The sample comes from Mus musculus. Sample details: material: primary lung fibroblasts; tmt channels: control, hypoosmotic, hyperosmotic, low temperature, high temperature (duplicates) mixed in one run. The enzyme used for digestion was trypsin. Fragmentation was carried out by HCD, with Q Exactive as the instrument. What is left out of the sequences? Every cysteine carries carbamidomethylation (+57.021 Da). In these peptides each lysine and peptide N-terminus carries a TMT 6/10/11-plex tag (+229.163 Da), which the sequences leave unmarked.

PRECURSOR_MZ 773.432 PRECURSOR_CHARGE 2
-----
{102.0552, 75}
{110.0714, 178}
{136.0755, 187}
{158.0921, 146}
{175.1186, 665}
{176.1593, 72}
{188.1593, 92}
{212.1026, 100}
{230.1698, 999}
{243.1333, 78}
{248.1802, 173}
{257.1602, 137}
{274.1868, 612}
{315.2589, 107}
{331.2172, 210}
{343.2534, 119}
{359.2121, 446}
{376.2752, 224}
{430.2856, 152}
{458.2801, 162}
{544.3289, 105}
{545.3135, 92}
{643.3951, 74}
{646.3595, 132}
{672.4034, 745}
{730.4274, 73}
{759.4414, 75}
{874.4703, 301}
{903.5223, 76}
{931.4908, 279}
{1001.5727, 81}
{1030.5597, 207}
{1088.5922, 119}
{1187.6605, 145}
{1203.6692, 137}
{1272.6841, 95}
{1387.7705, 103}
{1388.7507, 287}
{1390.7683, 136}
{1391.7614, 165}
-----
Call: EVSTLDGVLEVR (confidence 0.90)
PTMs: only the fixed ones
Backbone bonds with an ion: 10 of 11
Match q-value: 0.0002
Protein match: Zinc transporter 6 (Slc30a6, Q8BJM5)
Protein's organism: Mus musculus
Neutral mass: 1544.849 Da
Stretches of unproven order: L9-E10
Annotation: 102.0552 Imm-E, 158.0921 y1-NH3, 175.1186 y1, 230.1698 whole tag, 243.1333 internal LE, 257.1602 y2-NH3, 274.1868 y2, 331.2172 a1, 359.2121 b1, 430.2856 a2, 458.2801 b2, 545.3135 b3, 646.3595 b4, 672.4034 y6, 759.4414 b5, 874.4703 b6, 931.4908 b7, 1030.5597 b8, 1088.5922 y10, 1187.6605 y11, 1272.6841 b10
Likely co-fragmented peptide: LSNVSLTGLGTVR, 2+, precursor 773.46. Ions: 544.3289 b3, 643.3951 b4, 730.4274 b5, 903.5223 y9, 1203.6692 y12